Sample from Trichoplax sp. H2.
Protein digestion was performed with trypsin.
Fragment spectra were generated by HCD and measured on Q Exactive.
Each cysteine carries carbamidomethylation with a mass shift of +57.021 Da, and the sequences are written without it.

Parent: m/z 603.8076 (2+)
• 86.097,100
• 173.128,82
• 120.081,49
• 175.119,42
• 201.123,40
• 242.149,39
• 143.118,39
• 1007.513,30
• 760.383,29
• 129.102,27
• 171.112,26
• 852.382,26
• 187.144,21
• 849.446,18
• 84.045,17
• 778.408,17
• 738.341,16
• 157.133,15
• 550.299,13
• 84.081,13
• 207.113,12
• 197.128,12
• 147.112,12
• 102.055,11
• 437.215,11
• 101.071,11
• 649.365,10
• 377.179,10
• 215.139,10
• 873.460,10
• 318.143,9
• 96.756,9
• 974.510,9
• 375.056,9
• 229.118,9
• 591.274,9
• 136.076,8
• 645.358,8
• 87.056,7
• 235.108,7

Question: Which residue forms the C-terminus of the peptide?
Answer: The residue is arginine (R).

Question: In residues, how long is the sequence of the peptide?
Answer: Residue count: 11.

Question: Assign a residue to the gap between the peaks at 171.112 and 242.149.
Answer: The two peaks differ by 71.037; this matches alanine (A), residue mass 71.037.

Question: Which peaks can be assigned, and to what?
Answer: y1+ at 175.119; y3+ at 377.179; y5+ at 591.274; y6+ at 738.341; y7+ at 852.382; b2+ at 171.112; b3+ at 242.149; a2+ at 143.118; immonium L/I at 86.097; immonium N at 87.056; immonium F at 120.081

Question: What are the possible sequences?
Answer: GIAINFVDSDR
Probability correct: 0.99
Alternatives: n/a
Apparently also in the isolation window: SLGTAEVIFDR, 2+, precursor 604.32. Ions: b2+ at 201.123; y3+ at 437.215; y4+ at 550.299; y5+ at 649.365; y6+ at 778.408; y7+ at 849.446; y9+ at 1007.513